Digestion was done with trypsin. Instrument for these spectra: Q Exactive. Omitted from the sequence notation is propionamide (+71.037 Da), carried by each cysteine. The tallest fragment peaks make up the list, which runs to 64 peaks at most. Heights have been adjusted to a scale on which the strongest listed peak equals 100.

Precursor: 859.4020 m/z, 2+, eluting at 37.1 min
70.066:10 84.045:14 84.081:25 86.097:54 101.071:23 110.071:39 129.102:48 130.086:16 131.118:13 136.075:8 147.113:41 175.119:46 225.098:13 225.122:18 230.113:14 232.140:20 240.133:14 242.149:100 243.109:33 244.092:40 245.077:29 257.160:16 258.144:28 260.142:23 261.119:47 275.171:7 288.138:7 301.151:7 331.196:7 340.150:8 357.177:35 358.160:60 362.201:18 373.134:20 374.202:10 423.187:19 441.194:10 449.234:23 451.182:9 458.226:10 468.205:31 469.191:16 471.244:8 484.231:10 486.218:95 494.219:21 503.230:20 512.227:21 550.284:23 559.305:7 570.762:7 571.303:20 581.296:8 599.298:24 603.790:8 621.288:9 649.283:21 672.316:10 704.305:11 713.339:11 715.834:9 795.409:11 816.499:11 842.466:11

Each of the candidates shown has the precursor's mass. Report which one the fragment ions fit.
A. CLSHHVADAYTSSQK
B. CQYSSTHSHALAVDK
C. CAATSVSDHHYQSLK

CLSHHVADAYTSSQK, candidate A. Matched ions (b and y): 13 for A, 1 for B and 1 for C.

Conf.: 0.99
Marked peaks:
immonium L/I	86.097
y1-H2O	129.102
y1	147.113
immonium H	110.071
internal VADA	357.177
y2-NH3	258.144
immonium K-NH3	84.081
y4	449.234
a2	260.142
y5	550.284
immonium Q	101.071
b4	512.227
b5	649.283
b4-H2O	494.219
b9++	503.230
internal AYTS	423.187
y3	362.201
y2-H2O	257.160
y1-NH3	130.086
immonium Q-NH3	84.045
y6	713.339
y12++	672.316
a4	484.231
a5	621.288
y13++	715.834
internal DAYT	451.182
y11++	603.790
immonium Y	136.075
y2	275.171
b2	288.138